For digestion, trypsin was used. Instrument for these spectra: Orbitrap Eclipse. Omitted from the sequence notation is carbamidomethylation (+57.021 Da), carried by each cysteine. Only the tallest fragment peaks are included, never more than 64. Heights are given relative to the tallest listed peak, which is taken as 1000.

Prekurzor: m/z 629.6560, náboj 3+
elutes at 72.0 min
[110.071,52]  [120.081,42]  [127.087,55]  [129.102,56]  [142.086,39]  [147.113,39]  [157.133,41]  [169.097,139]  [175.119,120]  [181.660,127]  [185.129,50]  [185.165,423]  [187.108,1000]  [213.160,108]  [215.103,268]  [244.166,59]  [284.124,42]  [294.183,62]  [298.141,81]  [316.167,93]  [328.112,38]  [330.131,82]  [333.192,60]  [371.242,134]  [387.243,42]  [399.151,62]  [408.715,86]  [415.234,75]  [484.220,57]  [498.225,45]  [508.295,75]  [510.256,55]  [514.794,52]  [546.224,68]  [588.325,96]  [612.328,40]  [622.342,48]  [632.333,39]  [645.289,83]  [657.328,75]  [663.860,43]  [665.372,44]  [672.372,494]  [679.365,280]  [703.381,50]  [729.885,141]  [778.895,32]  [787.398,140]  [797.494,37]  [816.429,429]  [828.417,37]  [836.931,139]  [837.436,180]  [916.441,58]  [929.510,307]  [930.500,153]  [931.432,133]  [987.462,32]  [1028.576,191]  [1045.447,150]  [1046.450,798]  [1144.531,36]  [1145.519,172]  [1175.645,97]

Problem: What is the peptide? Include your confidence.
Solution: DVVDDPAFVLHGNHPVR
Reliability: 99%

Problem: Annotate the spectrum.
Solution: 175.119 -> y1 +R, 371.242 -> y3 +PV, 508.295 -> y4 +H, 622.342 -> y5 +N, 679.365 -> y6 +G, 816.429 -> y7 +H, 408.715 -> y7++, 929.510 -> y8 +L, 1028.576 -> y9 +V, 514.794 -> y9++, 1175.645 -> y10 +F, 588.325 -> y10++, 672.372 -> y12++ +PA, 729.885 -> y13++ +D, 787.398 -> y14++ +D, 836.931 -> y15++ +V, 215.103 -> b2 +DV, 663.860 -> y12-NH3++, 828.417 -> y15-NH3++, 187.108 -> a2, 169.097 -> int(PA), 185.165 -> int(VL-CO), 213.160 -> int(VL), 284.124 -> int(DPA), 316.167 -> int(PAF), 328.112 -> int(DDP), 330.131 -> int(VDD), 399.151 -> int(DDPA), 415.234 -> int(PAFV), 110.071 -> H immonium, 120.081 -> F immonium, 837.436 -> y15++ isotope

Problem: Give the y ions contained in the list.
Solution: y1, y3, y4, y5, y6, y7, y8, y9, y10, y12, y13, y14 and y15.

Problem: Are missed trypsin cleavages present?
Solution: Missed sites: 0.